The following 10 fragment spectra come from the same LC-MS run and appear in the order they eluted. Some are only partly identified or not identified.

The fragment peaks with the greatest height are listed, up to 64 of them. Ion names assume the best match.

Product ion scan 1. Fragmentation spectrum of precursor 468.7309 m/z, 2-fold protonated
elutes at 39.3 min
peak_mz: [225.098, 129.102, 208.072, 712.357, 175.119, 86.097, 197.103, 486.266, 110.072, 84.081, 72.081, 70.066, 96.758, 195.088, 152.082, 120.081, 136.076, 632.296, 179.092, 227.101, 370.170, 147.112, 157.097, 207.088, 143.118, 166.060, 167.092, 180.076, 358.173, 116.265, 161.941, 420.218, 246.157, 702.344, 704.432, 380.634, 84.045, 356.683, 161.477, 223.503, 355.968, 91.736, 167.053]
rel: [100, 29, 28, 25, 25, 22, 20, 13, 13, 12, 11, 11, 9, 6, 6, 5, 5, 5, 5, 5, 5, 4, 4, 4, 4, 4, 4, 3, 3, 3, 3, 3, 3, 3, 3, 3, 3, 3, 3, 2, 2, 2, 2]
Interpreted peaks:
175.12,y1 +R
486.27,y4 +VPD
712.36,y6 +PE
356.68,y6(2+)
225.10,b2 +SH
370.17,y3-17
207.09,b2-18
197.10,a2
227.10,internal PE
70.07,immonium P
72.08,immonium V
84.05,immonium E-18
110.07,immonium H
Rank 1: SHPEVPDR [medium, 80%] / anything else [very low, 20%]

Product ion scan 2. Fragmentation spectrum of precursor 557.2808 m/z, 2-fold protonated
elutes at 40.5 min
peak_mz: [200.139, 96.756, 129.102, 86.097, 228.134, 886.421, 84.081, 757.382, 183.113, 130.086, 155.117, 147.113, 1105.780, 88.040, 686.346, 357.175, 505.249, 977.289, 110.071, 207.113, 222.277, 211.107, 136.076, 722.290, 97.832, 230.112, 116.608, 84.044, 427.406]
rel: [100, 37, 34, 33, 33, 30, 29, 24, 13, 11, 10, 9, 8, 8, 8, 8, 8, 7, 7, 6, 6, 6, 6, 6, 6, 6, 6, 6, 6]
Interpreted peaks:
147.11,y1 +K
686.35,y6
757.38,y7 +A
886.42,y8 +E
228.13,b2 +NL
357.18,b3 +E
129.10,y1-18
130.09,y1-17
211.11,b2-17
200.14,a2
84.04,immonium E-18
84.08,immonium K-17
86.10,immonium L/I
88.04,immonium D
110.07,immonium H
Rank 1: NLEATHDSVK [fairly high, 90%]

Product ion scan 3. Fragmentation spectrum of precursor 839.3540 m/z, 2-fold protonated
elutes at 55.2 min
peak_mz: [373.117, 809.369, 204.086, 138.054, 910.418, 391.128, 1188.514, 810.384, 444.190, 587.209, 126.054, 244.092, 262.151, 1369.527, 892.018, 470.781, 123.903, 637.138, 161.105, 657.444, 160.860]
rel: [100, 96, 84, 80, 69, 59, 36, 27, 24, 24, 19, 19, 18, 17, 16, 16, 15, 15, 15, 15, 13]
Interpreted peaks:
262.15,y2 +SR
809.37,y8
910.42,y9 +T
1188.51,y11 +DY
244.09,b2 +EN
391.13,b3 +M[+15.9949]
373.12,b3-18
587.21,b5-18
Rank 1: ENM[+15.9949]VDYTGSTSSQSR [fairly high, 90%]

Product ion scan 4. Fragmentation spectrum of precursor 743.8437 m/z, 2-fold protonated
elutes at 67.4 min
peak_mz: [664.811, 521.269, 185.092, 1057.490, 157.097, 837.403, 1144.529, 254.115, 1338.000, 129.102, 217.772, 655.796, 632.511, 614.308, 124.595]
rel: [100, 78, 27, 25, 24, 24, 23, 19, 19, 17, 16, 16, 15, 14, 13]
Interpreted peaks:
521.27,y4
837.40,y8
1057.49,y10 +GY
1144.53,y11 +S
664.81,y13(2+) +PS
129.10,y1-18
655.80,y13-18(2+)
157.10,internal PS-28
185.09,internal PS
Rank 1: SAPSSGYGTSAPYNK [fairly high, 90%]

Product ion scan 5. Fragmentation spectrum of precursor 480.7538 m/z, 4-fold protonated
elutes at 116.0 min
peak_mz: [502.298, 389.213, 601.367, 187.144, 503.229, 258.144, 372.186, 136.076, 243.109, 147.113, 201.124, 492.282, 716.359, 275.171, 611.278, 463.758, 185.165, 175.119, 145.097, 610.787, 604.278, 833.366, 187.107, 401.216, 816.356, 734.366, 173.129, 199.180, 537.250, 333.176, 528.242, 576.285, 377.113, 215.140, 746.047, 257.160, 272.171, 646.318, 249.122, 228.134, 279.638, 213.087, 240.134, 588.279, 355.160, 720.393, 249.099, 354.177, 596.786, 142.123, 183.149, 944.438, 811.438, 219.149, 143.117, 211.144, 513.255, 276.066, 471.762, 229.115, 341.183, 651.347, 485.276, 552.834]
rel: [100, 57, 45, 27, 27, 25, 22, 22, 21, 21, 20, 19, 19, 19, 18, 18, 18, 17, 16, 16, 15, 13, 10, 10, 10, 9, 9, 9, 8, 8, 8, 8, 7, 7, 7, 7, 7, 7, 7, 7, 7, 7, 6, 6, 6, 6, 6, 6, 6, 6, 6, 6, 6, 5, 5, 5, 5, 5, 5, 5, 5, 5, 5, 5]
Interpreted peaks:
147.11,y1 +K
275.17,y2 +Q
389.21,y3 +N
502.30,y4 +I
601.37,y5 +V
503.23,b4
604.28,b5 +T
816.36,b7 +PD
537.25,b9(2+) +KE
610.79,b10(2+) +F
257.16,y2-18
258.14,y2-17
372.19,y3-17
485.28,y4-17
211.14,b2-17
243.11,b4-18(2+)
528.24,b9-18(2+)
576.29,a5
213.09,internal PD
228.13,internal IN
276.07,internal C[+57.0215]D
341.18,internal PDK
377.11,internal C[+57.0215]DT
716.36,internal PDKEFV
Rank 1: KVC[+57.0215]DTPDKEFVVINQK [high, 99%]

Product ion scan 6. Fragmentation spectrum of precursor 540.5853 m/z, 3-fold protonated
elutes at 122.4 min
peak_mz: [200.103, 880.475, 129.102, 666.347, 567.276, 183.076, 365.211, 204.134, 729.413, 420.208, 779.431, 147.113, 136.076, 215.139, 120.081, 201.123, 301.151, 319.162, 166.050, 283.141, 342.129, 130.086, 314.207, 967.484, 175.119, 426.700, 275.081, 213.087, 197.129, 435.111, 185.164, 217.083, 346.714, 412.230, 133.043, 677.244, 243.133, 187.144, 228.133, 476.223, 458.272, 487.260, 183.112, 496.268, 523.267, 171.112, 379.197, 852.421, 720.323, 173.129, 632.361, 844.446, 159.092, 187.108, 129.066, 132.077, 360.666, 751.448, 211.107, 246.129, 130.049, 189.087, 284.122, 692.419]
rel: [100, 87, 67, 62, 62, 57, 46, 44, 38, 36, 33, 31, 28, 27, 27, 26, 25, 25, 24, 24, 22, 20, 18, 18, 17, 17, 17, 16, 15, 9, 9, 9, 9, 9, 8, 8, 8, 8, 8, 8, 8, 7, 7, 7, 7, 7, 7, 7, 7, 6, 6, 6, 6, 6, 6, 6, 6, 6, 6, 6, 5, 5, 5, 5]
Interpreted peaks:
147.11,y1 +K
632.36,y5
729.41,y6 +P
365.21,y6(2+)
844.45,y7 +D
275.08,b2 +NC[+57.0215]
435.11,b3 +C[+57.0215]
677.24,b5 +LE
129.10,y1-18
130.09,y1-17
133.04,immonium C(cam)
Rank 1: NC[+57.0215]C[+57.0215]LEVDPDEIKK [fairly high, 90%]
Further peaks fit a co-eluting peptide: AQTLVFTDGK, 2+, precursor 540.29. Ions: b2 200.10, y2 204.13, b3 301.15, y3 319.16, y4 420.21, y5 567.28, y6 666.35, y7 779.43, y8 880.48

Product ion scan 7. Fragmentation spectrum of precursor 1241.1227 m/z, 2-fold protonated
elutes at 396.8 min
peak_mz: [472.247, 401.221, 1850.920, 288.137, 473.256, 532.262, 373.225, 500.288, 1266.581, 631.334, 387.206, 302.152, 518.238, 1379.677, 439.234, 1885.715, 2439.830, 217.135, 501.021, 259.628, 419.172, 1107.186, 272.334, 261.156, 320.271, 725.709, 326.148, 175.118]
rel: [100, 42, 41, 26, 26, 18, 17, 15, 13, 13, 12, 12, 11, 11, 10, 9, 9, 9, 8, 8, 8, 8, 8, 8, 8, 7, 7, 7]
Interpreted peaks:
261.16,y2 +NK
472.25,y4 +PN
1850.92,y16
288.14,b3 +VGM
401.22,b4 +I
500.29,b5 +V
631.33,b6 +M
373.23,a4
302.15,internal GMI
326.15,internal PNN
Rank 1: VGMIVMPGIYDLDDTLYIPNNK [fairly high, 90%]

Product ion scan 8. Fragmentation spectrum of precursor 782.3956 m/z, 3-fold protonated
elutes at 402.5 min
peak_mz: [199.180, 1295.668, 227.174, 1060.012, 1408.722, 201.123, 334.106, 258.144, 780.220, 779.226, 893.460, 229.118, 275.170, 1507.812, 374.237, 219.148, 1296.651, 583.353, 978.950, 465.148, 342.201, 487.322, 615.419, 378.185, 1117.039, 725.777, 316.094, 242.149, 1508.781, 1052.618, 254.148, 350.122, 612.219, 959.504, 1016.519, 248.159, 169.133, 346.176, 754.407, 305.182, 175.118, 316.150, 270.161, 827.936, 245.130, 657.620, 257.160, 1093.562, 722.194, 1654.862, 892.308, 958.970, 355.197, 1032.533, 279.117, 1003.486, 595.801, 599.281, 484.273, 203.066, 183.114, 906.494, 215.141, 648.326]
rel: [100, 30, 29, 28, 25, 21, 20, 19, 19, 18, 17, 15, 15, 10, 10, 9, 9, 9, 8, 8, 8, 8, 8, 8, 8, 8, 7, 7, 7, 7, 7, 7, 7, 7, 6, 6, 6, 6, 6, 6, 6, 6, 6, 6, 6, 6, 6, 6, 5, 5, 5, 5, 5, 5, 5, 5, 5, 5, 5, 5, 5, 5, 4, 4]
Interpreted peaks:
275.17,y2 +QK
374.24,y3 +V
487.32,y4 +L
615.42,y5 +K
1295.67,y11
648.33,y11(2+)
1408.72,y12 +L
1507.81,y13 +V
754.41,y13(2+)
1654.86,y14 +F
827.94,y14(2+)
893.46,y15(2+) +M
958.97,y16(2+) +M
1060.01,y18(2+) +DS
227.17,b2 +LL
342.20,b3 +D
257.16,y2-18
258.14,y2-17
595.80,y10-18(2+)
1032.53,b9-18
199.18,a2
183.11,internal LS-18
201.12,internal LS
203.07,internal DS
229.12,internal LD
279.12,internal MF
316.09,internal DSM-18
316.15,internal LDS
334.11,internal DSM
350.12,internal SMM
378.19,internal MFV
465.15,internal DSMM
Rank 1: LLDSMMFVLSDSEFDKLVQK [high, 99%]

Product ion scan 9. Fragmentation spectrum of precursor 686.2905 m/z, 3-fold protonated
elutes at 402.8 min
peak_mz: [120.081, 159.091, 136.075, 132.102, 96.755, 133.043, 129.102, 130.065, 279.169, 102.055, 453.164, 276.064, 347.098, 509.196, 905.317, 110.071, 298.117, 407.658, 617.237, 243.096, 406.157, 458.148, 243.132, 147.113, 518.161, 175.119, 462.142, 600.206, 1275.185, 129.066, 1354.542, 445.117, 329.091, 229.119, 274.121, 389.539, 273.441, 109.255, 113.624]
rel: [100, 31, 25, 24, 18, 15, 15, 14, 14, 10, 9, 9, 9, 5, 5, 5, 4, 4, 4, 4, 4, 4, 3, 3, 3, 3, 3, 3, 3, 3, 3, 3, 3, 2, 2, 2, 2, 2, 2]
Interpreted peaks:
132.10,y1 +L
279.17,y2 +F
518.16,b5
617.24,b6 +V
905.32,b8 +QC[+57.0215]
600.21,b6-17
229.12,internal VE
274.12,internal C[+57.0215]L
276.06,internal DC[+57.0215]
462.14,internal WC[+57.0215]D
102.06,immonium E
120.08,immonium F
133.04,immonium C(cam)
159.09,immonium W
Rank 1: QGGDC[+57.0215]VQC[+57.0215]LVEWC[+57.0215]DAFL [fairly high, 90%]

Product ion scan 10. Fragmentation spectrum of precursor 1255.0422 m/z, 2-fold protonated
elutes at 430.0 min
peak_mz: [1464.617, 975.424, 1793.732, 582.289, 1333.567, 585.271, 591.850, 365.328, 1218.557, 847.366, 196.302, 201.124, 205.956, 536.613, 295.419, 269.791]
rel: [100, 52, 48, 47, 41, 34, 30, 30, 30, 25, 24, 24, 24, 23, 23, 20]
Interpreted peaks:
582.29,y5
975.42,y8 +MFD
1218.56,y11 +GSV
1333.57,y12 +D
1464.62,y13 +M
1793.73,y16 +DDV
585.27,b5-18
201.12,a2
Rank 1: DLSTWLDDVMDGSVMFDSFNSK [fairly high, 90%]

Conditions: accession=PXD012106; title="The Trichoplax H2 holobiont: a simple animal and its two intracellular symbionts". Taxon: Trichoplax sp. H2. Sample conditions: material: whole animals. Proteolysis: trypsin. Acquisition details: instrument Q Exactive, fragmentation HCD.